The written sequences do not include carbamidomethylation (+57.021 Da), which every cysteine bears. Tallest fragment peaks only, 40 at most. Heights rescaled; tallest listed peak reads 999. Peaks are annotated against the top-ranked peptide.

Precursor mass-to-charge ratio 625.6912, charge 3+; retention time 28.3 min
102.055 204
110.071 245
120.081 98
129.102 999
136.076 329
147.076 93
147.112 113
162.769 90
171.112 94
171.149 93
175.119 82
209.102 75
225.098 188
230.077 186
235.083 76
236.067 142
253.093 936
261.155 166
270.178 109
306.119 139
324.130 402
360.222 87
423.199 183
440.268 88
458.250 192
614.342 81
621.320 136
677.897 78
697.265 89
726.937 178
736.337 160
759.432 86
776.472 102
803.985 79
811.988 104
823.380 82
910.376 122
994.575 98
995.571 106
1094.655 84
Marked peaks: {"261.155": "y2 +KN", "360.222": "y3 +V", "726.937": "y13^2", "776.472": "y14^2 +V", "811.988": "y15^2 +A", "253.093": "b2 +DH", "324.130": "b3 +A", "423.199": "b4 +V", "235.083": "b2-18", "306.119": "b3-18", "225.098": "a2", "171.112": "int. AV", "209.102": "int. HA", "270.178": "int. AVV", "110.071": "imm. H", "136.076": "imm. Y"}
Candidate peptides:
1. DHAVVVGVYRPPPKVKN	probable
Modified residues: none
Calculated monoisotopic mass: 1874.0527 Da
Share of listed intensity explained: 49%
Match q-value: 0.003

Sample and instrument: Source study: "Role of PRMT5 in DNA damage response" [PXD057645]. In terms of species, the sample is from Homo sapiens. Protein reduced with 5 mM TCEP, alkylated with 50 mM iodoacetamide, trypsin digested (1:50, 16 h, 37 °C), C18 desalted, resuspended in 2% acetonitrile/0.1% formic acid; LC-MS/MS on Orbitrap Exploris 240. Proteolysis: trypsin. The instrument in this experiment was Orbitrap Exploris 240; ions were fragmented by HCD.